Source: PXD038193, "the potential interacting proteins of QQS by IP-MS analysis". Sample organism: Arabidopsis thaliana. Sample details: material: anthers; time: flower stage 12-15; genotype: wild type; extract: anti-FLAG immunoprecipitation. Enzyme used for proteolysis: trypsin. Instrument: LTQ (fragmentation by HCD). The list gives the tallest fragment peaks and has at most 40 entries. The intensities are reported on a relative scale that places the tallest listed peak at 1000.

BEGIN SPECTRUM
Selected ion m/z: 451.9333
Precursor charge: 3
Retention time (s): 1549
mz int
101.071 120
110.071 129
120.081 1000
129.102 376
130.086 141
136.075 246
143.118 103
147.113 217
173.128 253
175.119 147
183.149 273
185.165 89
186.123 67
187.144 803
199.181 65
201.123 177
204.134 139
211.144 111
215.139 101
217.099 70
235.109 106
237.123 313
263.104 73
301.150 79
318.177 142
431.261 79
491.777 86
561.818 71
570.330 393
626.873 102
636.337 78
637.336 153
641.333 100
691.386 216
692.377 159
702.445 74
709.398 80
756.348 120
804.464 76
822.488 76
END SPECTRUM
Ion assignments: y1 +K at 147.11, y2 +G at 204.13, y3 +N at 318.18, y4 +I at 431.26, y11^2+ at 570.33, y12^2+ +L at 626.87, b2 +TL at 215.14, y1-H2O at 129.10, y1-NH3 at 130.09, y2-H2O at 186.12, y3-NH3 at 301.15, y11-NH3^2+ at 561.82, a2 at 187.14
Suggested sequence: TLGRPDGILINGK
Confidence: moderate
Not ruled out: TIGRPDGILINGK (very weak)
Observed mass: 1352.778 Da